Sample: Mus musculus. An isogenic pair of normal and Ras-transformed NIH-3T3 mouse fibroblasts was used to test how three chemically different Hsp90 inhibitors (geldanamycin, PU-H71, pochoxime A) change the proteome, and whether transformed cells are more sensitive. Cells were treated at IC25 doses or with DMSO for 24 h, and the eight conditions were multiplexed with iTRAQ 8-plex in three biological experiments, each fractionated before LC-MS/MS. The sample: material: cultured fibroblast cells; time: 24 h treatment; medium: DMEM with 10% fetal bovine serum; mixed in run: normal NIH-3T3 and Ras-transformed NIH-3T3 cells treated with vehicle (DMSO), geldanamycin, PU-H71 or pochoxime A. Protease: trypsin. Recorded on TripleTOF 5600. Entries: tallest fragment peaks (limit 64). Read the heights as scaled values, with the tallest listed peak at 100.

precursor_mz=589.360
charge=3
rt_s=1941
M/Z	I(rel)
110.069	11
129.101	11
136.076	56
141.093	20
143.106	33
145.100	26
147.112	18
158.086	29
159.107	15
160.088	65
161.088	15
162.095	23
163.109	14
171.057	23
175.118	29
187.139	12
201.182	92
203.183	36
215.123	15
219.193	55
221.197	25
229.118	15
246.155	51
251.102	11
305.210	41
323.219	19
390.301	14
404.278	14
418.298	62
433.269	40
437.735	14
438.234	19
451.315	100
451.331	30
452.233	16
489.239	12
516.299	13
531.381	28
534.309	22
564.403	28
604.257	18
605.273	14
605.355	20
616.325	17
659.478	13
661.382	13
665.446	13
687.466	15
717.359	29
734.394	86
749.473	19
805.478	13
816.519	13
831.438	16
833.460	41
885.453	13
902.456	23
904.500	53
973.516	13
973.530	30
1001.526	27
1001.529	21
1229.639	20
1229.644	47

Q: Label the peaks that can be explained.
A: y1 = 451.32, y2 = 564.40, y4 = 749.47, b1 = 433.27, b2 = 534.31, b3 = 605.36, b4 = 734.39, b5 = 833.46, b6 = 904.50, b2-H2O = 516.30, b4-NH3 = 717.36, tag ion = 305.21

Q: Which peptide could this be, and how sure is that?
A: [+304.2054]-QTAEVALANLK[+304.2054]
P(correct): 0.99

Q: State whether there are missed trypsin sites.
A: None present.

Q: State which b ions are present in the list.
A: b1, b2, b3, b4, b5 and b6.

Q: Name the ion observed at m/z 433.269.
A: At m/z 433.269 the ion is b1, which denotes the first residue (Q), charge 1+.

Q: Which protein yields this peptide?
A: Protein bicaudal D homolog 1 (Bicd1, Q8BR07), residues 700 to 710 (not unique: other genes encoding it, 1).